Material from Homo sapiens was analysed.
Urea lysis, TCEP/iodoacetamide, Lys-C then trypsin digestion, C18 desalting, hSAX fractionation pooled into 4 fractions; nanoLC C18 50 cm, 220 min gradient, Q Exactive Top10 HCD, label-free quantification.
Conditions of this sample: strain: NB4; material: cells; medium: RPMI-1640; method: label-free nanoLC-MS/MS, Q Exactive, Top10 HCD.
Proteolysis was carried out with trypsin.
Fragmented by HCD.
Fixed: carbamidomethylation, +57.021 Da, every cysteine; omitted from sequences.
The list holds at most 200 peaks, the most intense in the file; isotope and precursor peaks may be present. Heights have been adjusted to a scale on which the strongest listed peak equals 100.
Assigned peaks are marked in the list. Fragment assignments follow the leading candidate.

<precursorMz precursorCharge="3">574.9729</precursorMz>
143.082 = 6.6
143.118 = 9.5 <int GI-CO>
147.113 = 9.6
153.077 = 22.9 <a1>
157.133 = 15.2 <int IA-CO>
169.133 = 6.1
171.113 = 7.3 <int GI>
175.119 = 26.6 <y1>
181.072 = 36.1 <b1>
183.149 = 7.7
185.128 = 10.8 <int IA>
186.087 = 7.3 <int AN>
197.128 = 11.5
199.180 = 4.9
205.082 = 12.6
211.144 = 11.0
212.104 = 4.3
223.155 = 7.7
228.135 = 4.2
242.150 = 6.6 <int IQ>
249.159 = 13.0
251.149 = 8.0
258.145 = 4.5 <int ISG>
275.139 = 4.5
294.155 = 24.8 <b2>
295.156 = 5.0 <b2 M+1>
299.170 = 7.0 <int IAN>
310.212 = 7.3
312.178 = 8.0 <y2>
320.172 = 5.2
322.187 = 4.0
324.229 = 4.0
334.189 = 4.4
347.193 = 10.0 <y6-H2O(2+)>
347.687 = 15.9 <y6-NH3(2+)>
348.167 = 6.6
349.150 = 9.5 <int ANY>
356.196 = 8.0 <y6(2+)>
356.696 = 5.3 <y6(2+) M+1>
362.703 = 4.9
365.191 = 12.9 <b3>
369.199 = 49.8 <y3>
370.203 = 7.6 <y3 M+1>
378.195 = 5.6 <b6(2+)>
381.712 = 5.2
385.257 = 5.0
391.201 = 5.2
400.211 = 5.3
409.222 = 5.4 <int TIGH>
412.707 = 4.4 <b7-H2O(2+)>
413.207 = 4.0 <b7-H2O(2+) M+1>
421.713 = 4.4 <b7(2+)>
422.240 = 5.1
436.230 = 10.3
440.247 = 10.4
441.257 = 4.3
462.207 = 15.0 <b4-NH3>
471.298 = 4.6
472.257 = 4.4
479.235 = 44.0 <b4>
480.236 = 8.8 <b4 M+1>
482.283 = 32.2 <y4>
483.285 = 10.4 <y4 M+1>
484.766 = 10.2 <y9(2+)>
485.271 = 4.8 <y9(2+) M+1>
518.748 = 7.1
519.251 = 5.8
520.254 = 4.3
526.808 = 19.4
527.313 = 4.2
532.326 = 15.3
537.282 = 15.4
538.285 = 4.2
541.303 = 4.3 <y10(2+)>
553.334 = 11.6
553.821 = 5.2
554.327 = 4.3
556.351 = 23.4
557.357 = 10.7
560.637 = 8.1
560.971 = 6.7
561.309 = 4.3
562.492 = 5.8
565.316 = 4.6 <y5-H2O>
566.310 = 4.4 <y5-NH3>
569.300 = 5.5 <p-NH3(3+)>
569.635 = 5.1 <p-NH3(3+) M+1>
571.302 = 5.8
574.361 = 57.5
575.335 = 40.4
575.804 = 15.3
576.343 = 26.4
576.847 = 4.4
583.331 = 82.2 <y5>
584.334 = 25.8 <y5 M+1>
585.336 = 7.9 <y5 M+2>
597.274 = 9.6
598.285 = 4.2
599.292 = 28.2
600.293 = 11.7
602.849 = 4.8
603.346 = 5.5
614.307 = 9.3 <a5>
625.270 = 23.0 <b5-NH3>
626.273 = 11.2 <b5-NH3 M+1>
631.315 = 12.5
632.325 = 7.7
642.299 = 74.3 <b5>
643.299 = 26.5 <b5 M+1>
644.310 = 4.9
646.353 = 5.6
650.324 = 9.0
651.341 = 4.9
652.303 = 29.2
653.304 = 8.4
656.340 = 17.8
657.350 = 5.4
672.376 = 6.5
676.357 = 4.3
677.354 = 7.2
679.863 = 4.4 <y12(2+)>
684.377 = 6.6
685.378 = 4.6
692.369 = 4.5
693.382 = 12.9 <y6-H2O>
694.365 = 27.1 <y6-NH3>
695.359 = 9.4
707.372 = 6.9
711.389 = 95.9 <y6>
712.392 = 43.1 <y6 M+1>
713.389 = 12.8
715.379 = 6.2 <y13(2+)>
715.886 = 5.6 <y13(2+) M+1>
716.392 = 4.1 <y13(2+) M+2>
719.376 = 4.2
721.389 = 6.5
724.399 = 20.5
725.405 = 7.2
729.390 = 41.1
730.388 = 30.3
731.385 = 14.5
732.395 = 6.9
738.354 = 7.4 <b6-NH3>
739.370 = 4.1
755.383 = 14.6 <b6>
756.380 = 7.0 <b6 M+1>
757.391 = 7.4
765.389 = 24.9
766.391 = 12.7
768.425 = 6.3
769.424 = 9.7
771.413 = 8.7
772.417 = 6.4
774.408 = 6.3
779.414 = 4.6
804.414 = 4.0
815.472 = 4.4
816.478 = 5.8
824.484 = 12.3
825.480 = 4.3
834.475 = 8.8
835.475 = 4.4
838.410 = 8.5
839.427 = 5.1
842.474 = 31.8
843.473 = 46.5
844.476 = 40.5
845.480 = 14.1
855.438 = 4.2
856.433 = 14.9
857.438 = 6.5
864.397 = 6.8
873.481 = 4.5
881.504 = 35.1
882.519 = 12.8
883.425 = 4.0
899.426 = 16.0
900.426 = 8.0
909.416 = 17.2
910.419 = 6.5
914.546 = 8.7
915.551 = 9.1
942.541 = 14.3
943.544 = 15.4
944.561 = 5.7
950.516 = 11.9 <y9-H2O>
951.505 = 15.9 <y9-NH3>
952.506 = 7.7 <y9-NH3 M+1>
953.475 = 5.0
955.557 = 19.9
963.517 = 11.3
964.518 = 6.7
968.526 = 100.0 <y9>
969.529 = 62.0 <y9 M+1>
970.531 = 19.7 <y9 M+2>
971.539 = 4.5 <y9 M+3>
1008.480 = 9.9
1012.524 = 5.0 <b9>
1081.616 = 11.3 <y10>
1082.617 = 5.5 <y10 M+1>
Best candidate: (carb)-HIANYISGIQTIGHR (confidence 99%)
Modified residues: carbamylation on the N-terminus
Theoretical neutral mass: 1721.8962 Da
Explained intensity: 46%
Bond coverage: 13 of 14
Taxon: Homo sapiens
Measured neutral mass: 1721.897 Da